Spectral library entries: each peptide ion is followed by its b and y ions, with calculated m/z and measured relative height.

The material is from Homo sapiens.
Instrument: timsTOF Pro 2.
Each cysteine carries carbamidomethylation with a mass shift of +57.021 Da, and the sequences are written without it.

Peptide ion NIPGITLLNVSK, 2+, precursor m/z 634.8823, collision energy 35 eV
> {228.134, 61} b2
> {447.256, 89} y4
> {560.340, 100} y5
> {596.340, 55} b6
> {673.424, 89} y6
> {709.424, 83} b7
> {774.472, 57} y7
> {887.556, 41} y8
> {944.578, 73} y9
> {1035.620, 35} b10
> {1041.630, 44} y10

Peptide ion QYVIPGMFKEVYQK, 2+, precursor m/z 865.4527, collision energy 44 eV
> {292.129, 98} b2
> {391.198, 52} b3
> {438.235, 100} y3
> {504.282, 76} b4
> {537.303, 7} y4
> {601.334, 28} b5
> {666.346, 42} y5
> {789.396, 26} b7
> {794.441, 96} y6
> {1129.571, 40} y9
> {1226.624, 68} y10
> {1438.776, 52} y12

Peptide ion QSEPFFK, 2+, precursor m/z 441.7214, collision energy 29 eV
> {216.098, 24} b2
> {294.181, 100} y2
> {441.250, 62} y3
> {442.193, 7} b4
> {538.302, 88} y4
> {667.345, 17} y5
> {736.330, 17} b6
> {754.377, 30} y6

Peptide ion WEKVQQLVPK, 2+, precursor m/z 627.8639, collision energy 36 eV
> {244.166, 72} y2
> {316.129, 42} b2
> {343.234, 100} y3
> {543.293, 30} b4
> {584.377, 32} y5
> {671.351, 35} b5
> {712.435, 52} y6
> {799.410, 39} b6
> {811.504, 21} y7
> {912.494, 39} b7
> {939.599, 55} y8
> {1011.562, 43} b8
> {1068.641, 40} y9

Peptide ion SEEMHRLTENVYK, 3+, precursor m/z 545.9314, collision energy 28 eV
> {310.176, 94} y2
> {385.666, 58} b6(2+)
> {511.785, 75} y8(2+)
> {523.287, 67} y4
> {580.315, 67} y9(2+)
> {614.224, 48} b5
> {614.275, 53} b10(2+)
> {645.835, 35} y10(2+)
> {652.330, 52} y5
> {663.809, 34} b11(2+)
> {710.356, 100} y11(2+)
> {753.378, 43} y6
> {774.877, 58} y12(2+)

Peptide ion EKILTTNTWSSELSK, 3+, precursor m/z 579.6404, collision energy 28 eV
> {234.145, 47} y2
> {242.660, 4} b4(2+)
> {325.671, 48} y6(2+)
> {347.229, 35} y3
> {371.229, 35} b3
> {418.711, 48} y7(2+)
> {451.253, 37} b8(2+)
> {469.235, 44} y8(2+)
> {476.271, 30} y4
> {484.313, 38} b4
> {526.256, 45} y9(2+)
> {544.293, 29} b9(2+)
> {563.304, 43} y5
> {585.361, 19} b5
> {631.325, 45} b11(2+)
> {650.336, 100} y6
> {683.846, 4} y12(2+)
> {686.408, 27} b6
> {695.846, 80} b12(2+)
> {800.451, 39} b7
> {836.415, 44} y7
> {901.499, 41} b8
> {937.463, 29} y8
> {1087.578, 14} b9

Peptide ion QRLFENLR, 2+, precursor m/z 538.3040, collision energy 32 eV
> {285.167, 65} b2
> {288.203, 33} y2
> {398.251, 39} b3
> {402.246, 38} y3
> {531.289, 100} y4
> {674.362, 39} b5
> {678.357, 41} y5
> {788.405, 76} b6
> {791.441, 30} y6
> {901.489, 33} b7

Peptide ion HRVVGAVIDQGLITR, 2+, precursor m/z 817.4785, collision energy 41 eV
> {276.167, 100} y2
> {393.236, 40} b3
> {687.415, 37} y6
> {947.542, 74} b9
> {1142.653, 40} y11